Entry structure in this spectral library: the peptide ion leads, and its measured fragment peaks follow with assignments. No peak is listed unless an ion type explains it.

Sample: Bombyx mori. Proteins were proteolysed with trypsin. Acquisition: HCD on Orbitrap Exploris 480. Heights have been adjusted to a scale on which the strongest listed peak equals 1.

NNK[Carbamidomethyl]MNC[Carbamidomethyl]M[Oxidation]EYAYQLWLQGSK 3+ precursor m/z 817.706
(718.394 1.00) = y6,
(831.479 0.85) = y7,
(532.313 0.77) = y5,
(291.168 0.67) = y3,
(1122.601 0.65) = y9,
(419.228 0.59) = y4,
(1193.642 0.46) = y10,
(402.203 0.41) = y4-NH3,
(1095.407 0.39) = b8,
(959.540 0.38) = y8,
(292.131 0.33) = YQ internal,
(942.514 0.33) = y8-NH3,
(659.296 0.29) = b5,
(548.208 0.29) = b8++,
(300.173 0.28) = LW internal,
(207.114 0.26) = YA-CO internal,
(235.109 0.22) = YA internal,
(545.252 0.21) = b4,
(401.218 0.21) = y4-H2O,
(242.152 0.20) = QL internal,
(1329.518 0.20) = b10,
(819.326 0.19) = b6,
(277.087 0.18) = M[Oxidation]E internal,
(272.177 0.18) = LW-CO internal,
(234.147 0.16) = y2,
(397.187 0.16) = b3-NH3,
(428.233 0.15) = QLW internal,
(1105.587 0.14) = y9-NH3,
(229.095 0.14) = b2,
(1356.704 0.14) = y11,
(410.167 0.12) = b6++,
(414.210 0.12) = b3,
(437.119 0.12) = C[Carbamidomethyl]M[Oxidation]E internal,
(966.366 0.12) = b7,
(483.688 0.12) = b7++,
(1176.622 0.12) = y10-NH3,
(405.216 0.11) = YQL internal,
(1078.377 0.11) = b8-NH3,
(212.068 0.11) = b2-NH3,
(665.265 0.10) = b10++,
(539.695 0.10) = b8-NH3++,
(528.227 0.10) = b4-NH3,
(642.268 0.10) = b5-NH3,
(1258.469 0.10) = b9
Estimated confidence: 0.90